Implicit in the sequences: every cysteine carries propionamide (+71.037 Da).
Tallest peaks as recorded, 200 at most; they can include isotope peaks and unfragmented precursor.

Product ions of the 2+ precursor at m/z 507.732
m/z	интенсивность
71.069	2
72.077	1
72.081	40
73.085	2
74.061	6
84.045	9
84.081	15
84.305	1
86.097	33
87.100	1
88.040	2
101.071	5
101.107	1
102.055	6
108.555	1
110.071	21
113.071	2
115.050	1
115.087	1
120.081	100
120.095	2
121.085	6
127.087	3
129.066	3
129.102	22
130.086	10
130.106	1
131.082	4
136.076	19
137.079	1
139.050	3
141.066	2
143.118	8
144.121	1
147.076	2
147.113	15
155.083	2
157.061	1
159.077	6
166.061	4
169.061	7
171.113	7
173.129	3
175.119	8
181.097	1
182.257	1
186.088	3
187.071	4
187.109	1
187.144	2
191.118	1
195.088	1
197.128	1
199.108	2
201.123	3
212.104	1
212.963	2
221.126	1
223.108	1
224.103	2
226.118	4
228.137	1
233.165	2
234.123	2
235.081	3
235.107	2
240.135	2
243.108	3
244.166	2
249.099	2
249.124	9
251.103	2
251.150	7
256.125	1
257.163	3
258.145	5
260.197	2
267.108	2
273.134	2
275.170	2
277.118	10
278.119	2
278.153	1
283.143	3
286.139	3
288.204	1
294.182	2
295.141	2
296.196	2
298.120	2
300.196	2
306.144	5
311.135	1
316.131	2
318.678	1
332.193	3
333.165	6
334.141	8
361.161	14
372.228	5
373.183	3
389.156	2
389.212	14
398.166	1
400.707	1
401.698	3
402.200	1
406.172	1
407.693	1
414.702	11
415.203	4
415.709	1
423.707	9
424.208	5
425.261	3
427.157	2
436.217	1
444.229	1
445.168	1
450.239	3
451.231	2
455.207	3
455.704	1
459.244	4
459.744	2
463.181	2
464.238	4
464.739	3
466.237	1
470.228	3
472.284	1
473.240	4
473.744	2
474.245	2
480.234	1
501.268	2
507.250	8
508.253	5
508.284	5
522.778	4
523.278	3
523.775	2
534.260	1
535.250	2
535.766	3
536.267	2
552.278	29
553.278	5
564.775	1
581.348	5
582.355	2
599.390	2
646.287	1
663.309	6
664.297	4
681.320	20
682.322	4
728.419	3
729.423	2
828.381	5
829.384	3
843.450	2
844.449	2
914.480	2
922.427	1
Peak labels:
147.113,y1
275.170,y2
332.193,y3
389.212,y4
552.278,y5
681.320,y6
828.381,y7
414.702,y7++
187.071,b2
334.141,b3
463.181,b4
129.102,y1-H2O
130.086,y1-NH3
257.163,y2-H2O
258.145,y2-NH3
535.250,y5-NH3
663.309,y6-H2O
664.297,y6-NH3
169.061,b2-H2O
316.131,b3-H2O
445.168,b4-H2O
88.040,a1
159.077,a2
306.144,a3
115.050,internal-GG
186.088,internal-GQ
243.108,internal-GGQ
249.124,internal-FE-CO
277.118,internal-FE
406.172,internal-YGGQ
84.045,Imm-E-H2O
84.081,Imm-K-NH3
101.071,Imm-Q
101.107,Imm-K
102.055,Imm-E
120.081,Imm-F
136.076,Imm-Y
121.085,Imm-F isotope
130.106,y1-H2O isotope
137.079,Imm-Y isotope
278.119,internal-FE isotope
415.203,y7++ isotope
415.709,y7++ 2nd isotope
553.278,y5 isotope
682.322,y6 isotope
829.384,y7 isotope
Possible sequences: {"[Formyl]-SAFEYGGQK": 0.85}
Formula: C45H63N11O16; Share of listed intensity explained: 50%; Backbone bonds with an ion: 7 of 8; Measured neutral mass: 1013.449 Da; Residues the ladder does not order: S1-A2

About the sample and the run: The sample comes from Bos taurus. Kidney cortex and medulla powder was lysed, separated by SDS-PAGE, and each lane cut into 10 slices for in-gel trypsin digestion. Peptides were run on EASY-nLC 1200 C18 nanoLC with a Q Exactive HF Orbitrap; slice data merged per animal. Recorded for this sample: strain: German Holstein; material: kidney cortex and medulla; medium: total mixed ration, 15% crude protein. The protease used was trypsin. The experiment used Q Exactive HF as its mass spectrometer.